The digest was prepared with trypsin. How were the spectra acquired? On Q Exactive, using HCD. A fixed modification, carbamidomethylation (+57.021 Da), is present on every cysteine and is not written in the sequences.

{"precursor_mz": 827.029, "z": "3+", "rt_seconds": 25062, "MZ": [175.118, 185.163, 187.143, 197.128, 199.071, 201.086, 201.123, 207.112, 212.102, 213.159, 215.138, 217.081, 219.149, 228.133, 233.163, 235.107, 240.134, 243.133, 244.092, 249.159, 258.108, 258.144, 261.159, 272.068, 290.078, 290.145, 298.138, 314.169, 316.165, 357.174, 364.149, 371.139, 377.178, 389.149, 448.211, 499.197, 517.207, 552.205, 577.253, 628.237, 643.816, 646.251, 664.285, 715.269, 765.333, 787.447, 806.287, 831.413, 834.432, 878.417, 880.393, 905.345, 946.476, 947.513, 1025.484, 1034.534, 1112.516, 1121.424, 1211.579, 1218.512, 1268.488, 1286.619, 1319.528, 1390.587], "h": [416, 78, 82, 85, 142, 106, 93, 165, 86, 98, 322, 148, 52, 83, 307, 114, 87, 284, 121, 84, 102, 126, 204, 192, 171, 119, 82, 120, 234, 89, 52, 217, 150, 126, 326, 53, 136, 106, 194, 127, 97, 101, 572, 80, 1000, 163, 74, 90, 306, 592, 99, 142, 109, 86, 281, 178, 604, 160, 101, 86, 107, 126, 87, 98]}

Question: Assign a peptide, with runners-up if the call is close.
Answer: ECVQECVSEFVSFITSEASDR
Certainty: 0.99
Alternatives: none found

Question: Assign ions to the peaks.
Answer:
175.118 y1
187.143 IT-CO internal
197.128 IT-H2O internal
199.071 SE-H2O internal
201.086 EA internal
207.112 SF-CO internal
215.138 IT internal
217.081 SE internal
228.133 VQ internal
233.163 FI-CO internal
235.107 SF internal
258.108 QE internal
261.159 FI internal
272.068 b2-H2O
290.078 b2
290.145 y2
357.174 VQE internal
364.149 SEF internal
371.139 b3-H2O
377.178 y3
389.149 b3
448.211 y4
499.197 b4-H2O
517.207 b4
577.253 y5
628.237 b5-H2O
646.251 b5
664.285 y6
765.333 y7
806.287 b6
878.417 y8
905.345 b7
1025.484 y9
1112.516 y10
1121.424 b9
1211.579 y11
1268.488 b10

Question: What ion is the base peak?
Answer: Peak at m/z 765.333, assigned y7: the last 7 residues (TSEASDR), charge 1+.

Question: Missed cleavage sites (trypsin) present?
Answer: No.

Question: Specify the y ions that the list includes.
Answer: y1, y2, y3, y4, y5, y6, y7, y8, y9, y10 and y11.

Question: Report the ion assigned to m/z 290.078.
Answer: The peak at m/z 290.078 is b2: the first 2 residues (EC), charge 1+.